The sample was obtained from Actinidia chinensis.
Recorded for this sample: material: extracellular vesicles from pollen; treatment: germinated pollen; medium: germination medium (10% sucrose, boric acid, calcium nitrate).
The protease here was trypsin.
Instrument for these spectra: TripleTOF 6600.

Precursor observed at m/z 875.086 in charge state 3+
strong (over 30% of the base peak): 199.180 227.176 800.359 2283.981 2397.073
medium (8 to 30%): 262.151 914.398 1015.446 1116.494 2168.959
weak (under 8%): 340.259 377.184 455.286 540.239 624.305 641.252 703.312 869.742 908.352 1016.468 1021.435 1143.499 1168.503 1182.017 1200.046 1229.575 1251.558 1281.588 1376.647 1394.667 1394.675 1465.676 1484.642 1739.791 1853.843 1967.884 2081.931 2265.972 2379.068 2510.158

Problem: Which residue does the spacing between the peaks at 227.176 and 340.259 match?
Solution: The separation is 113.083, consistent with leucine or isoleucine (L/I) at residue mass 113.084.

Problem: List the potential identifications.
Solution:
1. IIIDSNNNPEHFLTTNPYYDSR (firm)

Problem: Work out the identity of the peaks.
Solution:
* 2397.073 = y20
* 199.180 = a2
* 2283.981 = y19
* 800.359 = y6
* 227.176 = b2
* 1116.494 = y9
* 2168.959 = y18
* 262.151 = y2
* 914.398 = y7
* 1015.446 = y8
* 1739.791 = y14
* 1229.575 = y10
* 2379.068 = y20-H2O
* 1376.647 = y11
* 2510.158 = y21
* 2265.972 = y19-H2O
* 2081.931 = y17
* 455.286 = b4
* 1967.884 = y16
* 540.239 = y4
* 340.259 = b3
* 1853.843 = y15
* 1394.667 = b12
* 624.305 = b11^2

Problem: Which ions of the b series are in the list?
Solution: b2, b3, b4, b11 and b12.

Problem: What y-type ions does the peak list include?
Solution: y2, y4, y6, y7, y8, y9, y10, y11, y14, y15, y16, y17, y18, y19, y20 and y21.

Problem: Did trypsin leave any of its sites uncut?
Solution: Missed sites: 0.

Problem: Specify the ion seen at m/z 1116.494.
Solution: Peak at m/z 1116.494, assigned y9: the last 9 residues (TTNPYYDSR), charge 1+.